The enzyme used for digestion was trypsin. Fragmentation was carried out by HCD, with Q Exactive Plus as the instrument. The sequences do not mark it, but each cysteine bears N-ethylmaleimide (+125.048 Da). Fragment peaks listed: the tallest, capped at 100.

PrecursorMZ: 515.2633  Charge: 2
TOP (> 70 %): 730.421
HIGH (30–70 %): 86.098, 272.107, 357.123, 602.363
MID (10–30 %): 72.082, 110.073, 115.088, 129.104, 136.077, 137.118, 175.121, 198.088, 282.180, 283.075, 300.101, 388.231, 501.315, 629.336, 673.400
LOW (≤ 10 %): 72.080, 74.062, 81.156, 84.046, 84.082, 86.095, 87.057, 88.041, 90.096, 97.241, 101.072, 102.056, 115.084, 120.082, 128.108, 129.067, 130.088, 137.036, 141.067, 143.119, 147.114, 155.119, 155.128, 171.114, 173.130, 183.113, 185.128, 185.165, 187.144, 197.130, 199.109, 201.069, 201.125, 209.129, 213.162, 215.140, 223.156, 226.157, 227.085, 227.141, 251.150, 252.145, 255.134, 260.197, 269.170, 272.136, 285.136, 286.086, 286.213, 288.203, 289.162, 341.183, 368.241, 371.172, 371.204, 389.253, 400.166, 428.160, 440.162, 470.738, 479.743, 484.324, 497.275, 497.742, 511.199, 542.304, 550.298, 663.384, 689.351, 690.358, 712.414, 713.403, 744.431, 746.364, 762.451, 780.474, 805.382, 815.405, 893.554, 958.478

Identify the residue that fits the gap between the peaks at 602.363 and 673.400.
The step is 71.037; alanine (A) has residue mass 71.037 and matches it.

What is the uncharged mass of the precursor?
1028.512 Da, from (m/z − 1.00728) × 2.

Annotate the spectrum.
y1 175.121, y2 289.162, y3 388.231, y4 501.315, y5 602.363, y6 673.400, y7 730.421, y8 958.478, y8++ 479.743, b2 300.101, b3 357.123, b4 428.160, y2-NH3 272.136, y3-NH3 371.204, y7-H2O 712.414, y8-H2O++ 470.738, b5-H2O 511.199, a2 272.107, a4 400.166, int. GA-CO 101.072, int. GA 129.067, int. IV-CO 185.165, int. TI-CO 187.144, int. TI-H2O 197.130, int. IV 213.162, int. TI 215.140, int. CG 286.086, imm V 72.080, imm L/I 86.095, imm N 87.057

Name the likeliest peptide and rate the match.
ACGATIVNR
Match probability: 99%